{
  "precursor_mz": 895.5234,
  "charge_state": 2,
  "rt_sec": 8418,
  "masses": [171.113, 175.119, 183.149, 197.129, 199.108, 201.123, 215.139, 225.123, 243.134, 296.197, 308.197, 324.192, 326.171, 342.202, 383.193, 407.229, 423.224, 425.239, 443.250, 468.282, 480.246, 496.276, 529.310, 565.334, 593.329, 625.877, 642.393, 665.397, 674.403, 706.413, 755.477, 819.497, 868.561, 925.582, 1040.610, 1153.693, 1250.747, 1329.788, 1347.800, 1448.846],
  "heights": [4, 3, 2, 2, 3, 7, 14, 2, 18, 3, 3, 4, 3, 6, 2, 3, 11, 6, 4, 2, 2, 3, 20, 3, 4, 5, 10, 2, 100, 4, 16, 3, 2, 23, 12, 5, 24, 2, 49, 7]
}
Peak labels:
mz,ion
175.119,y1+ +R
529.310,y5+
642.393,y6+ +L
755.477,y7+ +I
868.561,y8+ +I
925.582,y9+ +G
1040.610,y10+ +D
1153.693,y11+ +L
1250.747,y12+ +P
625.877,y12++
1347.800,y13+ +P
674.403,y13++
1448.846,y14+ +T
243.134,b2+ +EL
342.202,b3+ +V
443.250,b4+ +T
1329.788,y13-H2O+
665.397,y13-H2O++
225.123,b2-H2O+
324.192,b3-H2O+
425.239,b4-H2O+
215.139,a2+
171.113,int. GI
199.108,int. TP
201.123,int. VT
308.197,int. PPL
326.171,int. PLD
383.193,int. PLDG
423.224,int. PPLD
480.246,int. PPLDG
496.276,int. PLDGI
593.329,int. PPLDGI
Candidates:
1. ELVTPPLDGIILPGVTR | 99%
PTMs: none
Elemental formula: C82H140N20O24
Calculated monoisotopic mass: 1789.0349 Da
Matched intensity: 95%
Backbone bonds with an ion: 12 of 16
Neutral mass: 1789.032 Da
Order taken from the database: E1-L2, P13-T16

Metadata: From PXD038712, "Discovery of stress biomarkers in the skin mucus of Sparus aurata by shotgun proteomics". Material from Sparus aurata was analysed. Conditions of this sample: material: skin mucus; treatment: hypoxia. Digest: trypsin. Spectrometer: Q Exactive.